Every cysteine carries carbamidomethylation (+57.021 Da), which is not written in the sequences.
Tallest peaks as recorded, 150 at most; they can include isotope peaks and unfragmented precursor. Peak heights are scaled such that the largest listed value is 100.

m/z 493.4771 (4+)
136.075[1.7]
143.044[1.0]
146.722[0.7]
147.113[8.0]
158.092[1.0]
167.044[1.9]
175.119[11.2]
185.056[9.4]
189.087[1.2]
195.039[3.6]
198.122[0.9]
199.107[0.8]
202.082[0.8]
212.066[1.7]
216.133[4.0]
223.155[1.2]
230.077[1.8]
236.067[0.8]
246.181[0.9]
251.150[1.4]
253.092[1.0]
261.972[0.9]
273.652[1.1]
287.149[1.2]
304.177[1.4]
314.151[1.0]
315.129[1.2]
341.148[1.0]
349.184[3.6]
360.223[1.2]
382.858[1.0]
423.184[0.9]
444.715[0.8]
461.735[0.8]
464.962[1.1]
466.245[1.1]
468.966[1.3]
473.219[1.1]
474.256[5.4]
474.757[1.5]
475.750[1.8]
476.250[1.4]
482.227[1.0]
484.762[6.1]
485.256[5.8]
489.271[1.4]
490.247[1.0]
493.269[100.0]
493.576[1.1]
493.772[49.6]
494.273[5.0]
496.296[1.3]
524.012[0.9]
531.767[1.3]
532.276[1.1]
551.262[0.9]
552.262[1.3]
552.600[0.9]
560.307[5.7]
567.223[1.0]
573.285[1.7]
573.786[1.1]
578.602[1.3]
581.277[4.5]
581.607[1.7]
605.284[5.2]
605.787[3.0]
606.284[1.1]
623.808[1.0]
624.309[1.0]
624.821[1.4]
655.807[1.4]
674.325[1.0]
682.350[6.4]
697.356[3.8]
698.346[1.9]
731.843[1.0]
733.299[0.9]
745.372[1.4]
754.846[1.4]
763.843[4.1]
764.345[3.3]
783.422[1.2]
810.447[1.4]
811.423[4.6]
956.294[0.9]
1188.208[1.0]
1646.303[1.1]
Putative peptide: DNSKDTTM(+15.99)DHLHAENVK - confident, 99%
Chemical formula: C79H127N25O32S | Monoisotopic mass: 1969.8800 Da | Intensity explained: 22% | Backbone bonds with an ion: 14 of 16 | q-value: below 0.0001 | From protein: FERM domain-containing protein (TRIADDRAFT_25177, B3RY21) | Location: 510-526 | Precursor neutral mass: 1969.879 Da
Annotated peaks:
ion	m/z
y1	147.113
a2	202.082
b2-H2O	212.066
b2	230.077
y2	246.181
internal-AEN	315.129
y6++	349.184
y3	360.223
y8++	474.256
y8++ isotope	474.757
y4	489.271
y9++	531.767
y14+++	552.262
y14+++ isotope	552.600
y5	560.307
y10-CH4SO++	573.285
y10-CH4SO++ isotope	573.786
y15+++	581.277
y15+++ isotope	581.607
y10++	605.284
y10++ isotope	605.787
y10++ 2nd isotope	606.284
y11-CH4SO++	623.808
y11-CH4SO++ isotope	624.309
y11++	655.807
y6	697.356
y13-CH4SO++	731.843
b13-NH3++	733.299
y13-H2O++	754.846
y13++	763.843
y13++ isotope	764.345
y7	810.447

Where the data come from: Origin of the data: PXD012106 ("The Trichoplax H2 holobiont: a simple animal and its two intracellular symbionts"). The specimen is from Trichoplax sp. H2. Sample details: material: whole animals. The proteins underwent trypsin digestion. Recorded with HCD fragmentation (instrument: Q Exactive).